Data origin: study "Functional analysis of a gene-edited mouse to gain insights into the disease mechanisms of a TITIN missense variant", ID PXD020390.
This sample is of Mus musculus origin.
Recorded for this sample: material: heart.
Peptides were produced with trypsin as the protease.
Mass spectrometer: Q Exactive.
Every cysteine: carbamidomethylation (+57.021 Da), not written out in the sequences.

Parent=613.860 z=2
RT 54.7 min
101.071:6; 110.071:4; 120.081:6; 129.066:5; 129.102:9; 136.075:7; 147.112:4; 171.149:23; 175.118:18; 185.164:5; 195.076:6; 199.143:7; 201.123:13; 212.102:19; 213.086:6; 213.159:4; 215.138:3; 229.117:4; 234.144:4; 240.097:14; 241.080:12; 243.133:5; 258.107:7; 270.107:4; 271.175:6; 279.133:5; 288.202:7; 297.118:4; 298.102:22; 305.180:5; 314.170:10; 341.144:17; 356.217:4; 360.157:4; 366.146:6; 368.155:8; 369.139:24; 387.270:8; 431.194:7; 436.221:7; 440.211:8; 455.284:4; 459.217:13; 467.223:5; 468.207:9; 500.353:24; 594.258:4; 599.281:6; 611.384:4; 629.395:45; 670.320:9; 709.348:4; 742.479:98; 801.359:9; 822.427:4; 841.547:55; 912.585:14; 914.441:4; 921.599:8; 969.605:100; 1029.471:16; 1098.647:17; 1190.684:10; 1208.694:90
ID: QEGAVLELVIR
Conf.: 99%
Chemical formula: C54H95N15O17
Monoisotopic mass: 1225.7030 Da
Explained intensity: 61%
Cleavages seen: 10 of 10
Species: Mus musculus
Measured neutral mass: 1225.705 Da
Order taken from the database: none
Identified fragments:
101.071,a1
129.066,internal-GA
175.118,y1
185.164,internal-VL-CO
213.159,internal-VL
215.138,internal-LE-CO
240.097,b2-H2O
241.080,b2-NH3
243.133,internal-LE
258.107,b2
271.175,y2-NH3
288.202,y2
297.118,b3-H2O
298.102,b3-NH3
356.217,internal-LEL
368.155,b4-H2O
369.139,b4-NH3
387.270,y3
455.284,internal-VLEL
467.223,b5-H2O
468.207,b5-NH3
500.353,y4
611.384,y5-H2O
629.395,y5
709.348,b7-H2O
742.479,y6
822.427,b8-H2O
841.547,y7
912.585,y8
969.605,y9
1098.647,y10